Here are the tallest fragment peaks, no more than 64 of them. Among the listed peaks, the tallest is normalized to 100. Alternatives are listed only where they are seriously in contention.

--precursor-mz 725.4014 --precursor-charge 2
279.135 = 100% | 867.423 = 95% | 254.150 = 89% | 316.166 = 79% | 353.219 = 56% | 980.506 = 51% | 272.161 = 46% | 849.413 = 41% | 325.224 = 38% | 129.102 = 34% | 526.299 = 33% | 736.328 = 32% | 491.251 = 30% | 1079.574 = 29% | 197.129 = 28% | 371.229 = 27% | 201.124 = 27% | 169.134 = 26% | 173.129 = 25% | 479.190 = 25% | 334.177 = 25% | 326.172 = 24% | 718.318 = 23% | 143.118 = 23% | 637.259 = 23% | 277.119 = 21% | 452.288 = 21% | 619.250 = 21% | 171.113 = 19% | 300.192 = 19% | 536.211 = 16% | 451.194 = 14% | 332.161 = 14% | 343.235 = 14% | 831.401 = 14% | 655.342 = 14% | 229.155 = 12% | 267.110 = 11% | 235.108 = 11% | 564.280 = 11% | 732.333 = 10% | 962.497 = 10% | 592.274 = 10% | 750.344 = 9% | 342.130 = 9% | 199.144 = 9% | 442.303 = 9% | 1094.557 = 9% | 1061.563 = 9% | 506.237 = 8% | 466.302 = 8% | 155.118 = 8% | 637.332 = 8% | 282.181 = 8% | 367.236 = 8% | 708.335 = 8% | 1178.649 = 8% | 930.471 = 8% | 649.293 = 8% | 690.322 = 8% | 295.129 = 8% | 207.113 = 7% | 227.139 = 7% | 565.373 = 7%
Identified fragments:
a_2+ 143.118
b_2+ 171.113
int. TV-CO 173.129
int. VV 199.144
int. TV 201.124
b_3-H2O+ 254.150
int. EH 267.110
b_3+ 272.161
int. TVV-H2O 282.181
int. TVV 300.192
int. LPD 326.172
int. PDE 342.130
a_4+ 343.235
b_4-H2O+ 353.219
b_4+ 371.229
b_5-H2O+ 452.288
int. PDEH 479.190
y_5+ 526.299
int. PDEHG 536.211
b_6-H2O+ 565.373
int. PDEHGT 637.259
y_6-H2O+ 637.332
y_6+ 655.342
y_8-H2O+ 849.413
y_8+ 867.423
y_9-H2O+ 962.497
y_9+ 980.506
b_10+ 1061.563
y_10+ 1079.574
y_11+ 1178.649
Leading candidate: GLTVVLPDEHGTVL
Probability correct: 99%
Modifications: none
Molecular formula: C65H108N16O21
Calculated mass: 1448.7875 Da
Error: +0.5 ppm
Matched intensity: 54%
Bonds covered: 8 of 13
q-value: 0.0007
Source protein: D-2-hydroxyglutarate dehydrogenase, mitochondrial (dhgd-1, G5EE46)
Protein's organism: Caenorhabditis elegans
Order taken from the database: G1-L2, P7-D8, G11-L14

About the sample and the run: The sample was prepared from Caenorhabditis elegans. Sample conditions: strain: syp-4::ha(ie29); gfp::cosa-1(meIs8); genotype: HA-tagged SYP-4, GFP-tagged COSA-1; material: meiotic nuclei from germline; time: young adult (48 hours after L1); medium: peptone-enriched nematode growth medium with E. coli OP50; treatment: bait: anti-HA antibody (SYP-4::HA); extract: anti-HA immunoprecipitation, in-gel digestion. The digesting enzyme was chymotrypsin.